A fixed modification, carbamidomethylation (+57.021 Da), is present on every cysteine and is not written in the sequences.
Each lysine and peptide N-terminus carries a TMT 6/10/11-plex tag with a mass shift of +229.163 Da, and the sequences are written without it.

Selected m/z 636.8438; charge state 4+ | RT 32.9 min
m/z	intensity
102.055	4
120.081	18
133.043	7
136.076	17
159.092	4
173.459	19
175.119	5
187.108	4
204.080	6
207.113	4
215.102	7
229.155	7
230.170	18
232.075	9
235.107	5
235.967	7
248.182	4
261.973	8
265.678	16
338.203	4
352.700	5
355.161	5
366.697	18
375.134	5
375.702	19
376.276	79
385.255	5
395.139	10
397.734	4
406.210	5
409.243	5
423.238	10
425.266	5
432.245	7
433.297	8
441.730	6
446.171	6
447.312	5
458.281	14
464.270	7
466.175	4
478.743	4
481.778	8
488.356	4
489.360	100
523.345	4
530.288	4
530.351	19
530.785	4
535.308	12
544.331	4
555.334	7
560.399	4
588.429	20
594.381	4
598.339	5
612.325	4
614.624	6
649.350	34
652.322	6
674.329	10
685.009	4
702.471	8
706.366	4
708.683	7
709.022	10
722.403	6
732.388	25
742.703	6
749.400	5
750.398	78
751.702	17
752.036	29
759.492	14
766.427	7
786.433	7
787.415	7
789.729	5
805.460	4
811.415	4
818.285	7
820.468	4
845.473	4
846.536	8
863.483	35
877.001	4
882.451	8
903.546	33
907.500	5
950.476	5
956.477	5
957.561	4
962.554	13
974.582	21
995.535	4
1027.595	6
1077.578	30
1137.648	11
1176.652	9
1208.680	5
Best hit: SFANTLVDVCAYAGSGNVLK
Conf.: 99%
Chemical formula: C107[13C]8H184N26[15N]2O34S
Explained intensity: 59%
Bonds covered: 17 of 19
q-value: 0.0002
Observed mass: 2543.346 Da
Identified fragments:
y2	489.360
y1	376.276
b5	750.398
b6	863.483
b4	649.350
y7	903.546
b8	1077.578
b5-H2O	732.388
y8	974.582
y3	588.429
imm F	120.081
cleaved tag	230.170
imm Y	136.076
y5	759.492
b7	962.554
b3	535.308
y9	1137.648
int(CAY)	395.139
int(CA)	232.075
b9	1176.652
y4	702.471
b2	464.270
int(VD)	215.102
imm C(cam)	133.043
int(DVCA)	446.171
a5	722.403
int(CA-CO)	204.080
int(DVC)	375.134
int(AY)	235.107
y10	1208.680
int(VD-CO)	187.108
int(AY-CO)	207.113
int(CAYA)	466.175
y8-NH3	957.561
b6-H2O	845.473

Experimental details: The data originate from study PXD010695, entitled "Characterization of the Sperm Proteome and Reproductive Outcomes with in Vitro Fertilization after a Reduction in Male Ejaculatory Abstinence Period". Organism of origin: Homo sapiens. Cleavage enzyme: trypsin. Acquisition: HCD on Orbitrap Fusion.